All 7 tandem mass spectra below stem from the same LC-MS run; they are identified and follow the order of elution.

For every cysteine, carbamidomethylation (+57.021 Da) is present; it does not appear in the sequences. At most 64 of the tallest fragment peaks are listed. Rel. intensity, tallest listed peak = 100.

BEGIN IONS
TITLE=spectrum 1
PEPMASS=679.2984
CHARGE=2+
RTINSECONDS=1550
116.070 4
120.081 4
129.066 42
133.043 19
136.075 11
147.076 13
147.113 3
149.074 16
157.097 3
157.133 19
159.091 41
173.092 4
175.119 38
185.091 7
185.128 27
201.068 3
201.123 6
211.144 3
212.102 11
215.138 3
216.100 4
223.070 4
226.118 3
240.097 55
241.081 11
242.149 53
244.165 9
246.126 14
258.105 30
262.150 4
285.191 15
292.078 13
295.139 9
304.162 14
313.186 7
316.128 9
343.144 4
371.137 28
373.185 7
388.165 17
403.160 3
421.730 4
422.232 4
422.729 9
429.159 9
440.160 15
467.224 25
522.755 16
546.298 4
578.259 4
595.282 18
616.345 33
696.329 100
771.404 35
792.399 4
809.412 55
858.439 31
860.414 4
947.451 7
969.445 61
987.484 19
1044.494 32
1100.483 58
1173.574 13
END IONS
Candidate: EQMCITQYER
Estimated confidence: very high
Precursor mass error: +1.5 ppm
Intensity explained: 47%
Cleavages seen: 8 of 9
Organism: Homo sapiens
Explained peaks: y1+ = 175.119, y2+ = 304.162, y3+ = 467.224, y4+ = 595.282, y5+ = 696.329, y6+ = 809.412, y7+ = 969.445, y8+ = 1100.483, b2+ = 258.105, y4-NH3+ = 578.259, b2-H2O+ = 240.097, b2-NH3+ = 241.081, b3-H2O+ = 371.137, internal IT = 215.138, internal MC = 292.078, immonium C(cam) = 133.043, immonium Y = 136.075

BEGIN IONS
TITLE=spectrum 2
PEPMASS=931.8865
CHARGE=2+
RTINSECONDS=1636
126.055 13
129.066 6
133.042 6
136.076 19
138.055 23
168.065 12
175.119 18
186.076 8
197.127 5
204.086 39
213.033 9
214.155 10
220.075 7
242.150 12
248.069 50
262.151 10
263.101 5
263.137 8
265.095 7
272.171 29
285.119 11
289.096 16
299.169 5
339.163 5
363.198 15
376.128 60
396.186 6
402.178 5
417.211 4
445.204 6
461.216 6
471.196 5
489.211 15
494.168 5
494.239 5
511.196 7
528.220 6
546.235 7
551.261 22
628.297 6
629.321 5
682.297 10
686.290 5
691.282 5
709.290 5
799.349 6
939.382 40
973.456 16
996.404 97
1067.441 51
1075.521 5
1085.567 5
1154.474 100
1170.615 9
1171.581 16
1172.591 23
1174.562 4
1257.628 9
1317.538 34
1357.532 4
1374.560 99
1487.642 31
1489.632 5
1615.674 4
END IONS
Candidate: SCQLGYSAGPCMGMTSR
Estimated confidence: very high
Precursor mass error: +0.3 ppm
Intensity explained: 72%
Cleavages seen: 14 of 16
Organism: Homo sapiens
Explained peaks: y1+ = 175.119, y2+ = 262.151, y3+ = 363.198, y4+ = 494.239, y5+ = 551.261, y6+ = 682.297, y8+ = 939.382, y9+ = 996.404, y10+ = 1067.441, y11+ = 1154.474, y12+ = 1317.538, y13+ = 1374.560, y14+ = 1487.642, b2+ = 248.069, b3+ = 376.128, b4+ = 489.211, b5+ = 546.235, b6+ = 709.290, y13-NH3+ = 1357.532, y15-H2O++ = 799.349, b4-H2O+ = 471.196, b5-H2O+ = 528.220, b6-H2O+ = 691.282, a2+ = 220.075, a4+ = 461.216, internal AG = 129.066, internal QL-CO = 214.155, internal QL = 242.150, internal CQ = 289.096, internal QLG = 299.169, internal CQL = 402.178, immonium C(cam) = 133.042, immonium Y = 136.076

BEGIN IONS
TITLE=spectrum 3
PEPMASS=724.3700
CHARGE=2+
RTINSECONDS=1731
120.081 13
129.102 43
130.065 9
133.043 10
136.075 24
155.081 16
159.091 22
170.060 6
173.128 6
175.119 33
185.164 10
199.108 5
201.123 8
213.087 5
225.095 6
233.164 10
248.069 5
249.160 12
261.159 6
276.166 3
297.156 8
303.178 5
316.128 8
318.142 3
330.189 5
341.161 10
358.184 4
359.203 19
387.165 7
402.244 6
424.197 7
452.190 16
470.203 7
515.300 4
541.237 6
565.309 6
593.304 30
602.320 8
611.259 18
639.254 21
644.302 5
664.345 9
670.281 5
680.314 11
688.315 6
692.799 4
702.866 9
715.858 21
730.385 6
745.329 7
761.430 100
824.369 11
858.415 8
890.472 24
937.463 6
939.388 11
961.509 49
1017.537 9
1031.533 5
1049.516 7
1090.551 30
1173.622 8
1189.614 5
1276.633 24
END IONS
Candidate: (+43.01)-KWEAEPVYVQR
Estimated confidence: very high
Precursor mass error: -0.1 ppm
Intensity explained: 48%
Cleavages seen: 9 of 10
Organism: Homo sapiens
Explained peaks: y1+ = 175.119, y2+ = 303.178, y3+ = 402.244, y4+ = 565.309, y6+ = 761.430, y7+ = 890.472, y8+ = 961.509, y9+ = 1090.551, y10+ = 1276.633, b2+ = 358.184, b2-NH3+ = 341.161, b3-NH3+ = 470.203, b4-NH3+ = 541.237, b5-NH3+ = 670.281, a2+ = 330.189, p-NH3++ = 715.858, internal WE = 316.128, internal WEA = 387.165, immonium Y = 136.075, immonium W = 159.091

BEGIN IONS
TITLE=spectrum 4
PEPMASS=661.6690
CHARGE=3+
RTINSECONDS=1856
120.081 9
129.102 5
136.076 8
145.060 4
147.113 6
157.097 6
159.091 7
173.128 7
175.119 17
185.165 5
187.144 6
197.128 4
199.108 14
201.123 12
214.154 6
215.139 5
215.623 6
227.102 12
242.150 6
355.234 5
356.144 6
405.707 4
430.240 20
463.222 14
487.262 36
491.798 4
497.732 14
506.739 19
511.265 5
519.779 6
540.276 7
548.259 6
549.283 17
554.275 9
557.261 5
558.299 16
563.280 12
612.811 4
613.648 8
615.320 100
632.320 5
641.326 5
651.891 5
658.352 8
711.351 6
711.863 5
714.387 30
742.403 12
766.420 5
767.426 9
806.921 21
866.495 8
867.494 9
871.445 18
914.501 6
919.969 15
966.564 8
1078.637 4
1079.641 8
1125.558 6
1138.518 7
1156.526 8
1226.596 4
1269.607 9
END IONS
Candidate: (+43.01)-TPEEAQRVDSLVGAGPASR
Estimated confidence: very high
Precursor mass error: +1.7 ppm
Intensity explained: 58%
Cleavages seen: 12 of 18
Organism: Homo sapiens
Explained peaks: y1+ = 175.119, y4+ = 430.240, y4++ = 215.623, y5+ = 487.262, y6+ = 558.299, y7+ = 615.320, y8+ = 714.387, y10+ = 914.501, y15++ = 742.403, y16++ = 806.921, y17++ = 871.445, y18++ = 919.969, y18+++ = 613.648, b1+ = 145.060, b10+ = 1156.526, b11+ = 1269.607, b10-H2O+ = 1138.518, internal VG-CO = 129.102, internal VG = 157.097, internal SL-CO = 173.128, internal PE-CO = 199.108, internal SL = 201.123, internal PE = 227.102, internal PEE = 356.144

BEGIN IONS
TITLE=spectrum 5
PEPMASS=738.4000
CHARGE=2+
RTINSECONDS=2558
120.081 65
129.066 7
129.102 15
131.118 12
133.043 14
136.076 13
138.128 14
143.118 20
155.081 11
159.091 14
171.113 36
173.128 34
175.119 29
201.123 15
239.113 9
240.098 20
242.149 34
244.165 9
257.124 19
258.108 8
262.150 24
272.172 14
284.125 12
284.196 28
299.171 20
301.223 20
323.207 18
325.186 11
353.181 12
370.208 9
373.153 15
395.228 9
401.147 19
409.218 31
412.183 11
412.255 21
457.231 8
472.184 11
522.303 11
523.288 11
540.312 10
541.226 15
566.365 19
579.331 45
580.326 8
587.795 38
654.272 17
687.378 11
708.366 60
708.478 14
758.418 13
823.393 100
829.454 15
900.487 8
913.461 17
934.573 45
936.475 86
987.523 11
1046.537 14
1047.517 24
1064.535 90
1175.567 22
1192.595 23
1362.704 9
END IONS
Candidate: LGLQQLDEGLFSR
Estimated confidence: very high
Precursor mass error: +5.0 ppm
Intensity explained: 58%
Cleavages seen: 11 of 12
Organism: Homo sapiens
Explained peaks: y1+ = 175.119, y2+ = 262.150, y3+ = 409.218, y4+ = 522.303, y6+ = 708.366, y7+ = 823.393, y8+ = 936.475, y9+ = 1064.535, y10+ = 1192.595, y12+ = 1362.704, b2+ = 171.113, b3+ = 284.196, b4+ = 412.255, b5+ = 540.312, y9-NH3+ = 1047.517, y10-NH3+ = 1175.567, y10-H2O++ = 587.795, b4-NH3+ = 395.228, b5-NH3+ = 523.288, a2+ = 143.118, internal LQ = 242.149, internal QQ = 257.124, internal GLQ = 299.171, internal LQQ = 370.208, immonium F = 120.081

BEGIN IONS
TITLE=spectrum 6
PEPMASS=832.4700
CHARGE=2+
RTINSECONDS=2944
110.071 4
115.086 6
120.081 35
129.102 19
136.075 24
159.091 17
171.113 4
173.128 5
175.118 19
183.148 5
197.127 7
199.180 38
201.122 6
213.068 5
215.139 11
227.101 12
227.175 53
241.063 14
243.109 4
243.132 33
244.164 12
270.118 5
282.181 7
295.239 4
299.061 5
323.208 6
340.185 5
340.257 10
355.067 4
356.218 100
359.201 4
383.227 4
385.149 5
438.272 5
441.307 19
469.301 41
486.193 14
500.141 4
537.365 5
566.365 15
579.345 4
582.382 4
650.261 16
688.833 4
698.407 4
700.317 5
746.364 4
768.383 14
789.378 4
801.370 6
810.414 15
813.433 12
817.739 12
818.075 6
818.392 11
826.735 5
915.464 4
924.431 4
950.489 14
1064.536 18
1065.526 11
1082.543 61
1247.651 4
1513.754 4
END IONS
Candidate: ILELLPALTTLTN(+0.98)HN
Estimated confidence: high
Precursor mass error: +3.7 ppm
Intensity explained: 53%
Cleavages seen: 9 of 14
Organism: Homo sapiens
Explained peaks: y2+ = 270.118, y3+ = 385.149, y4+ = 486.193, y6+ = 700.317, y7+ = 801.370, y10+ = 1082.543, b2+ = 227.175, b3+ = 356.218, b4+ = 469.301, b5+ = 582.382, y10-H2O+ = 1064.536, y10-NH3+ = 1065.526, a2+ = 199.180, a4+ = 441.307, internal LT-H2O = 197.127, internal LT = 215.139, internal LE = 243.132, internal LPA = 282.181, internal PALT = 383.227, immonium H = 110.071

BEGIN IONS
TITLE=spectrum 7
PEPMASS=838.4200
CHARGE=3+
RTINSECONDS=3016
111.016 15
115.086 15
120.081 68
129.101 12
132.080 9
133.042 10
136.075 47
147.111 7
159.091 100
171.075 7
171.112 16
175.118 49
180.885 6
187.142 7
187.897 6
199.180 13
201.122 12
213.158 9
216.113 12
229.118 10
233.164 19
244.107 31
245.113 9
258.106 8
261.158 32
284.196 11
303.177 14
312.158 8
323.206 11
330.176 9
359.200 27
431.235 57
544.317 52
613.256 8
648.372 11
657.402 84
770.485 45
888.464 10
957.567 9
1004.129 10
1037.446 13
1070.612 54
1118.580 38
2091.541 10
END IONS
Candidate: IFSVYCDQETSLGGWLLIQQR
Estimated confidence: high
Precursor mass error: -1.5 ppm
Intensity explained: 71%
Cleavages seen: 8 of 20
Organism: Homo sapiens
Explained peaks: y1+ = 175.118, y2+ = 303.177, y3+ = 431.235, y4+ = 544.317, y5+ = 657.402, y6+ = 770.485, y9+ = 1070.612, b2+ = 261.158, b3-H2O+ = 330.176, a2+ = 233.164, internal LG = 171.112, internal SL = 201.122, internal GW-CO = 216.113, internal GW = 244.107, internal QE = 258.106, immonium F = 120.081, immonium C(cam) = 133.042, immonium Y = 136.075, immonium W = 159.091

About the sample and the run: Organism of origin: Homo sapiens. The sample: material: urine; clinical group: healthy; extract: protein fraction (ultrafiltration retentate, digested); fraction: fraction 3-5; method: LC-MS/MS, Q Exactive. Peptides were fragmented with HCD.